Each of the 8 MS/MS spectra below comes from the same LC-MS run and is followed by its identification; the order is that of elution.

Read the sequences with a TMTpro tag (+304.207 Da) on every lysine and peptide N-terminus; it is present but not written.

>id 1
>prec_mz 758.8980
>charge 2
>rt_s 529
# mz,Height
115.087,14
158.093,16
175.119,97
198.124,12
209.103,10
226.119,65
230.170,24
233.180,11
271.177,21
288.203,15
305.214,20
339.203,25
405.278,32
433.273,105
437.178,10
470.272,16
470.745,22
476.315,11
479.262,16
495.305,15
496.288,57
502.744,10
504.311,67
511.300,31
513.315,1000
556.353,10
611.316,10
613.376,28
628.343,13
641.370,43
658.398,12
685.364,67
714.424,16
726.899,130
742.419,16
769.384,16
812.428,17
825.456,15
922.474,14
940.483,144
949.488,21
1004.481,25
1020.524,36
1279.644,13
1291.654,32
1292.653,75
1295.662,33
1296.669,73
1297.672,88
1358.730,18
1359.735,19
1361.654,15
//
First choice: QAHTM(+15.99)DPQLR
Certainty: near certain
Modifications: oxidation on M5; Elemental formula: C57[13C]7H106N18[15N]2O20S; Error: +1.7 ppm; Backbone bonds with an ion: 8 of 9; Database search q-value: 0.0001; From protein: Fatty acid synthase (Fasn, P19096); Taxon: Mus musculus; Stretches of unproven order: P7-Q8
Explained peaks:
mz,ion
175.119,y1
288.203,y2
513.315,y4
628.343,y5
433.273,b1
504.311,b2
641.370,b3
742.419,b4
1004.481,b6
502.744,b6++
158.093,y1-NH3
271.177,y2-NH3
495.305,y4-H2O
496.288,y4-NH3
611.316,y5-NH3
812.428,y7-CH4SO
949.488,y8-CH4SO
1020.524,y9-CH4SO
825.456,b5-CH4SO
940.483,b6-CH4SO
405.278,a1
476.315,a2
613.376,a3
714.424,a4
726.899,p-CH4SO++
198.124,internal-PQ-CO
209.103,internal-AH
226.119,internal-PQ
339.203,internal-PQL
305.214,cleaved tag

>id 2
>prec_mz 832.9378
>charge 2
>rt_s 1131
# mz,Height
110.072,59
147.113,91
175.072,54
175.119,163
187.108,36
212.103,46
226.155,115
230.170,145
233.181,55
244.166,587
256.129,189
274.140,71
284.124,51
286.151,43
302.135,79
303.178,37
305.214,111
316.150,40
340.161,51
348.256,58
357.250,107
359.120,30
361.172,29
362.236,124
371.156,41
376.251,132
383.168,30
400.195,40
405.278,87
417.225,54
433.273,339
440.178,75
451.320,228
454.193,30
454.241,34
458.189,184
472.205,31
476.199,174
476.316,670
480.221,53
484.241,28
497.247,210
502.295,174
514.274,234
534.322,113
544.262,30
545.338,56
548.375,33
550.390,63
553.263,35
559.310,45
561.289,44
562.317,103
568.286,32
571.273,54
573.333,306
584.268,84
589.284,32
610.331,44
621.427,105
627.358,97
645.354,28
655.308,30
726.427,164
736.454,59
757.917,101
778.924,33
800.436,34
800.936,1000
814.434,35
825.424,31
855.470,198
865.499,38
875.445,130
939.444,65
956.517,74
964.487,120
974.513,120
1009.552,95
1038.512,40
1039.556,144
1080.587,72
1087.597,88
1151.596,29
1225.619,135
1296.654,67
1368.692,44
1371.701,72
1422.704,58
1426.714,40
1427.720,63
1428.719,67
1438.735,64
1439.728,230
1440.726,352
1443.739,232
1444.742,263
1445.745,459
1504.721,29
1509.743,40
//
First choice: AGEM(+15.99)TEVLPNQR
Certainty: near certain
Modifications: oxidation on M4; Elemental formula: C63[13C]7H118N18[15N]2O24S; Error: +5.2 ppm; Backbone bonds with an ion: 11 of 11; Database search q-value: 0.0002; From protein: SEC14-like protein 2 (Sec14l2, Q99J08); Taxon: Mus musculus; Stretches of unproven order: none
Explained peaks:
mz,ion
175.119,y1
303.178,y2
417.225,y3
514.274,y4
627.358,y5
726.427,y6
855.470,y7
956.517,y8
376.251,b1
433.273,b2
562.317,b3
939.444,b6
1038.512,b7
1151.596,b8
286.151,y2-NH3
400.195,y3-NH3
497.247,y4-NH3
610.331,y5-NH3
1039.556,y9-CH4SO
1225.619,y11-CH4SO
645.354,b4-CH4SO
875.445,b6-CH4SO
974.513,b7-CH4SO
1087.597,b8-CH4SO
348.256,a1
405.278,a2
534.322,a3
800.936,p-CH4SO++
340.161,internal-PNQ
305.214,cleaved tag

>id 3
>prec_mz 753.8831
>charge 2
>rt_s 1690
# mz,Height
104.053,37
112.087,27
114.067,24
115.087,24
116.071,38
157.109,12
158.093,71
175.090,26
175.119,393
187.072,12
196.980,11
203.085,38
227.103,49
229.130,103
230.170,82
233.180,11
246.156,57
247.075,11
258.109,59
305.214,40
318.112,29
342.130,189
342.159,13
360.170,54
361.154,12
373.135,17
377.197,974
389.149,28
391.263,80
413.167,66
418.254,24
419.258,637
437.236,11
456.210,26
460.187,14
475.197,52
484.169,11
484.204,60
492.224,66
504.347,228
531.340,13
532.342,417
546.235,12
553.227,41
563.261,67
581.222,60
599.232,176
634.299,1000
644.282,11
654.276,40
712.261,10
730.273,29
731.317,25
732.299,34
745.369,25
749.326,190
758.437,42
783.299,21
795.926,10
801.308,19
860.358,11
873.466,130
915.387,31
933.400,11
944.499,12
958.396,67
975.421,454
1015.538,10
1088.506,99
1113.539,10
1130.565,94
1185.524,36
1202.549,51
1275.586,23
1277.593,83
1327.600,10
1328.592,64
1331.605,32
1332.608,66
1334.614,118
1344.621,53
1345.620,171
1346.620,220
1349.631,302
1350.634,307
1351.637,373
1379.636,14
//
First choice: NIPEDAADMAR
Certainty: near certain
Modifications: only the fixed ones; Elemental formula: C56[13C]7H104N16[15N]2O22S; Error: +3.2 ppm; Backbone bonds with an ion: 9 of 10; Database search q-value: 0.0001; From protein: Bifunctional purine biosynthesis protein ATIC (Atic, Q9CWJ9); Taxon: Mus musculus; Stretches of unproven order: P3-E4
Explained peaks:
mz,ion
175.119,y1
246.156,y2
377.197,y3
492.224,y4
563.261,y5
634.299,y6
749.326,y7
975.421,y9
1088.506,y10
419.258,b1
532.342,b2
758.437,b4
873.466,b5
944.499,b6
1015.538,b7
1130.565,b8
157.109,y1-H2O
158.093,y1-NH3
229.130,y2-NH3
360.170,y3-NH3
475.197,y4-NH3
546.235,y5-NH3
731.317,y7-H2O
732.299,y7-NH3
860.358,y8-H2O
958.396,y9-NH3
1113.539,b8-NH3
391.263,a1
504.347,a2
745.369,p-NH3++
175.090,internal-MA-CO
187.072,internal-DA
203.085,internal-MA
227.103,internal-PE
247.075,internal-DM
258.109,internal-DAA
318.112,internal-ADM
342.130,internal-PED
373.135,internal-DAAD
389.149,internal-AADM
413.167,internal-PEDA
484.204,internal-PEDAA
599.232,internal-PEDAAD
104.053,Imm-M
112.087,Imm-R-NH3
305.214,cleaved tag

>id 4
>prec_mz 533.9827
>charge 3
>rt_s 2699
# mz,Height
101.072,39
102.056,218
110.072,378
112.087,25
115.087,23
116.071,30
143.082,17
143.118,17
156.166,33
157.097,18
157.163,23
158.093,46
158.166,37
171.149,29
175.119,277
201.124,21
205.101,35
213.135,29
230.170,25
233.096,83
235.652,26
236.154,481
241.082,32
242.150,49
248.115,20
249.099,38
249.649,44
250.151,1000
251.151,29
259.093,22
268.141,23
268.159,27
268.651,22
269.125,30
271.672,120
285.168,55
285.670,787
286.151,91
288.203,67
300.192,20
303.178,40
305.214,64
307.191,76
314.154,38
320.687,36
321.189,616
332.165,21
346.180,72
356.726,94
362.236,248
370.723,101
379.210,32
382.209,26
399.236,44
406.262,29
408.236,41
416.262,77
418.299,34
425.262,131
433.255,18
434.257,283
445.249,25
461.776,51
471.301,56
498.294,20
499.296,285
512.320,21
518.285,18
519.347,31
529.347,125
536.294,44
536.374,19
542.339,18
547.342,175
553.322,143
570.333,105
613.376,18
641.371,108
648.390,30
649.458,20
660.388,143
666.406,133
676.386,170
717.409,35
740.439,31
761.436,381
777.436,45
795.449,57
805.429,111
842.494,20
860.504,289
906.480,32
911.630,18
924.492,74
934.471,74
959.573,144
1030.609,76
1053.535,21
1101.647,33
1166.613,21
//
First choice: GHAAVVTMLLQR
Certainty: near certain
Modifications: only the fixed ones; Elemental formula: C64[13C]7H123N19[15N]2O18S; Error: +0.7 ppm; Backbone bonds with an ion: 11 of 11; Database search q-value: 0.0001; From protein: 60 kDa lysophospholipase (Aspg, A0JNU3); Taxon: Mus musculus; Stretches of unproven order: none
Explained peaks:
mz,ion
175.119,y1
303.178,y2
416.262,y3
529.347,y4
660.388,y5
761.436,y6
860.504,y7
959.573,y8
1030.609,y9
1101.647,y10
362.236,b1
499.296,b2
250.151,b2++
570.333,b3
285.670,b3++
641.371,b4
321.189,b4++
740.439,b5
370.723,b5++
158.093,y1-NH3
285.168,y2-H2O
286.151,y2-NH3
399.236,y3-NH3
512.320,y4-NH3
842.494,y7-H2O
461.776,b7-H2O++
471.301,a2
542.339,a3
613.376,a4
115.087,internal-AA-CO
143.082,internal-AA
201.124,internal-VT
205.101,internal-TM-CO
233.096,internal-TM
242.150,internal-LQ
300.192,internal-VVT
314.154,internal-VTM-H2O
332.165,internal-VTM
346.180,internal-TML
379.210,internal-HAAV
445.249,internal-VTML
101.072,Imm-Q
110.072,Imm-H
112.087,Imm-R-NH3
305.214,cleaved tag
Likely co-fragmented peptide: ELEEELQHLR (3+, m/z 533.96): y2 288.203, y3 425.262, b2 547.342, y4 553.322, y5 666.406, b3 676.386, y6 795.449, b4 805.429, y7 924.492, b5 934.471, y8 1053.535, y9 1166.613

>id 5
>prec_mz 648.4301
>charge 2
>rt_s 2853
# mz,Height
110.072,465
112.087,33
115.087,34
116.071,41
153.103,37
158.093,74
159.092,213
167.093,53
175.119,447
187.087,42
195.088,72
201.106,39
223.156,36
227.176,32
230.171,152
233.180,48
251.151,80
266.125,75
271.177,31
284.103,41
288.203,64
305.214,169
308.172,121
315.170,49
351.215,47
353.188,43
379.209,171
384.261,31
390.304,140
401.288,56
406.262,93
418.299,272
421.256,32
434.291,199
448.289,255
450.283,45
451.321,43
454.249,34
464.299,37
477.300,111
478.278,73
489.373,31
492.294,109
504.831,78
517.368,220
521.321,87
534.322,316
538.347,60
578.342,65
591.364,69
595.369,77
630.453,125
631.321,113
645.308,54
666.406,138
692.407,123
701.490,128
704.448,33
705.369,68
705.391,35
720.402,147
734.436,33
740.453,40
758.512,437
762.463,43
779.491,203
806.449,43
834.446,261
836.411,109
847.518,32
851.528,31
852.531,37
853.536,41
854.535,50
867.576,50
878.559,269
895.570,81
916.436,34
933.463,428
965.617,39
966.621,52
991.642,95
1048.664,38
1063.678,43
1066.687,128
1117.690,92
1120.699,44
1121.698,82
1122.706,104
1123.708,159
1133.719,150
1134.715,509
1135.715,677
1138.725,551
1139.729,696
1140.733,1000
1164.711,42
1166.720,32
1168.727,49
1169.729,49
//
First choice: LVIAGHLLR
Certainty: near certain
Modifications: only the fixed ones; Elemental formula: C54[13C]7H107N15[15N]2O13; Error: +3.6 ppm; Backbone bonds with an ion: 8 of 8; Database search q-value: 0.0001; From protein: Short-chain specific acyl-CoA dehydrogenase, mitochondrial (Acads, Q07417); Taxon: Mus musculus; Stretches of unproven order: none
Explained peaks:
mz,ion
175.119,y1
288.203,y2
401.288,y3
538.347,y4
595.369,y5
666.406,y6
779.491,y7
878.559,y8
418.299,b1
517.368,b2
630.453,b3
701.490,b4
758.512,b5
895.570,b6
448.289,b6++
504.831,b7++
158.093,y1-NH3
271.177,y2-NH3
384.261,y3-NH3
521.321,y4-NH3
578.342,y5-NH3
762.463,y7-NH3
390.304,a1
489.373,a2
867.576,a6
266.125,internal-AGH
308.172,internal-GHL
379.209,internal-IAGH
421.256,internal-GHLL
110.072,Imm-H
112.087,Imm-R-NH3
305.214,cleaved tag

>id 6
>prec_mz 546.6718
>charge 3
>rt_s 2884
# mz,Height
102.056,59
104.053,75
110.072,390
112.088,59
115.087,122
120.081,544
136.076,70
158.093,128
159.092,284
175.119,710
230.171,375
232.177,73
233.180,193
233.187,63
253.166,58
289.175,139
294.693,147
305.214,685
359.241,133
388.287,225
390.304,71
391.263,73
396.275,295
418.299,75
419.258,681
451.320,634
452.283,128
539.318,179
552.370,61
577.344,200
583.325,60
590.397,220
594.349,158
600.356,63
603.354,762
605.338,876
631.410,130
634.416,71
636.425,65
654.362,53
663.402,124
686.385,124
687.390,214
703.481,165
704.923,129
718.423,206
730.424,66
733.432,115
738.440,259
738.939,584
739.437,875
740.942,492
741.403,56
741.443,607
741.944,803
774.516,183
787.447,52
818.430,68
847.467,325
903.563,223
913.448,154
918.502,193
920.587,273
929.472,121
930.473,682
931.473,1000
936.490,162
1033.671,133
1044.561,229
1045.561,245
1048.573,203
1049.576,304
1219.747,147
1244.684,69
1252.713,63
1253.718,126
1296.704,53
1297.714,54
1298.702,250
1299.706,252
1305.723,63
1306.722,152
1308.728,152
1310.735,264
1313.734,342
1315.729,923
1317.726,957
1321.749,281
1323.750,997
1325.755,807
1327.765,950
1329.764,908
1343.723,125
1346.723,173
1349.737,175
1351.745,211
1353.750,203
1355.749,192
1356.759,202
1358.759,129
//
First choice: NWIEALRK
Certainty: near certain
Modifications: only the fixed ones; Elemental formula: C63[13C]14H126N16[15N]4O18; Error: +1.6 ppm; Backbone bonds with an ion: 6 of 7; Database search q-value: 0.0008; From protein: TRIO and F-actin-binding protein (Triobp, Q99KW3); Taxon: Mus musculus; Stretches of unproven order: L6-R7
Explained peaks:
mz,ion
451.320,y1
396.275,y4++
920.587,y5
1033.671,y6
1219.747,y7
419.258,b1
605.338,b2
718.423,b3
847.467,b4
918.502,b5
594.349,b7++
590.397,y2-NH3
703.481,y3-NH3
774.516,y4-NH3
903.563,y5-NH3
452.283,y5-NH3++
391.263,a1
577.344,a2
102.056,Imm-E
112.088,Imm-R-NH3
159.092,Imm-W
305.214,cleaved tag

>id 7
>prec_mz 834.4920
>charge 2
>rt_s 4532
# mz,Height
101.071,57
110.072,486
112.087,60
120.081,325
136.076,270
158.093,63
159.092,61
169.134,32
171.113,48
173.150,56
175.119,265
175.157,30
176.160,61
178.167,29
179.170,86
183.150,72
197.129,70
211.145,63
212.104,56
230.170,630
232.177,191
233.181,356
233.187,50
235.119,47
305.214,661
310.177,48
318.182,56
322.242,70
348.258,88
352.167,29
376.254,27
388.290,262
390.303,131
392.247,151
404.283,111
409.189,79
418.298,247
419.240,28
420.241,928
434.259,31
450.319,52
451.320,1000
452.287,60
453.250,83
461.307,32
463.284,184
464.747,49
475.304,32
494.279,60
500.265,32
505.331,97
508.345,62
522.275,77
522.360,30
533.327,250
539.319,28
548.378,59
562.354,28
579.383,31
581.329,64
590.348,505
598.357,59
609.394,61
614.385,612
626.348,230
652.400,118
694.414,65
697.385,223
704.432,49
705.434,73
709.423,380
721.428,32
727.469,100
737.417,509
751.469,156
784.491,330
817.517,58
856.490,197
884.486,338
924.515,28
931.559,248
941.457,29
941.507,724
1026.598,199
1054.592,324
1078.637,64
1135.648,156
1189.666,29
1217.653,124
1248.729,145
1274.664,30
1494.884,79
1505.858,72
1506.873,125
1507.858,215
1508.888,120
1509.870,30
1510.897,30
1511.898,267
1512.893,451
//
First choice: DLGFFGIYK
Certainty: near certain
Modifications: only the fixed ones; Elemental formula: C69[13C]14H124N12[15N]4O19; Error: +6.9 ppm; Backbone bonds with an ion: 8 of 8; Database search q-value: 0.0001; From protein: Electrogenic aspartate/glutamate antiporter SLC25A13, mitochondrial (Slc25a13, Q9QXX4); Taxon: Mus musculus; Stretches of unproven order: none
Explained peaks:
mz,ion
451.320,y1
614.385,y2
727.469,y3
784.491,y4
931.559,y5
1078.637,y6
1135.648,y7
1248.729,y8
420.241,b1
533.327,b2
590.348,b3
737.417,b4
884.486,b5
941.507,b6
1054.592,b7
1217.653,b8
392.247,a1
505.331,a2
562.354,a3
709.423,a4
856.490,a5
1026.598,a7
1189.666,a8
171.113,internal-LG
318.182,internal-LGF
352.167,internal-GFF
409.189,internal-GFFG
120.081,Imm-F
136.076,Imm-Y
305.214,cleaved tag

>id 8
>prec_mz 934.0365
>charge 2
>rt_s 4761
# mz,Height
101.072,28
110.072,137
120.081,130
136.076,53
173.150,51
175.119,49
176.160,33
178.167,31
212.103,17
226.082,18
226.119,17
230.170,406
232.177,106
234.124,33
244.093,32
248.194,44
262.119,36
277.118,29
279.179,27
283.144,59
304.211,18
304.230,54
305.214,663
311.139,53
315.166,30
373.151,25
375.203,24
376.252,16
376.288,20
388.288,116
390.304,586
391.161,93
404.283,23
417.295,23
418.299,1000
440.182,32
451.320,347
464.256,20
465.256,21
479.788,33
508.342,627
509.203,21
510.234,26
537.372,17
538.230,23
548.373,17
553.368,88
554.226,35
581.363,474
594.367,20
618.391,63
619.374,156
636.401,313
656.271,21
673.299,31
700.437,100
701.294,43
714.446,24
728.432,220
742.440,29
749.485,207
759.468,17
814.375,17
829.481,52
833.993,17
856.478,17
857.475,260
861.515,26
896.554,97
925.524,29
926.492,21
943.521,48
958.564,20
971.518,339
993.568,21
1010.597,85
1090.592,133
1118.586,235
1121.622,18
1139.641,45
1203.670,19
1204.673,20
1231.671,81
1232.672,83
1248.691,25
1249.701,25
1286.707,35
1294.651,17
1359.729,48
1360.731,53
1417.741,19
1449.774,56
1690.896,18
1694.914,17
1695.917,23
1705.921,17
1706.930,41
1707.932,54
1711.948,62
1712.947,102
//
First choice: IYFENFLQGK
Certainty: near certain
Modifications: only the fixed ones; Elemental formula: C77[13C]14H137N15[15N]4O22; Error: +2.6 ppm; Backbone bonds with an ion: 9 of 9; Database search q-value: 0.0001; From protein: Sulfotransferase 2A8 (Sult2a8, Q8BGL3); Taxon: Mus musculus; Stretches of unproven order: none
Explained peaks:
mz,ion
451.320,y1
508.342,y2
636.401,y3
749.485,y4
896.554,y5
1010.597,y6
1139.641,y7
1286.707,y8
1449.774,y9
418.299,b1
581.363,b2
728.432,b3
857.475,b4
971.518,b5
1118.586,b6
1231.671,b7
1359.729,b8
618.391,y3-H2O
619.374,y3-NH3
993.568,y6-NH3
1121.622,y7-H2O
390.304,a1
553.368,a2
700.437,a3
829.481,a4
943.521,a5
1090.592,a6
1203.670,a7
925.524,p-NH3++
226.082,internal-EN-H2O
234.124,internal-NF-CO
244.093,internal-EN
262.119,internal-NF
277.118,internal-FE
283.144,internal-YF-CO
311.139,internal-YF
373.151,internal-FEN-H2O
375.203,internal-NFL
391.161,internal-FEN
440.182,internal-YFE
538.230,internal-FENF
554.226,internal-YFEN
101.072,Imm-Q
120.081,Imm-F
136.076,Imm-Y
305.214,cleaved tag
1204.673,a7 M+1
1232.672,b7 M+1
1360.731,b8 M+1

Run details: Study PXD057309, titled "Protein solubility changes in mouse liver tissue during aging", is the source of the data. The sample material stems from Mus musculus. Sample details: run type: fraction series; material: liver; fraction: 15. Proteolysis was carried out with trypsin. Peptides were fragmented with HCD and the spectra were recorded on Orbitrap Exploris 480.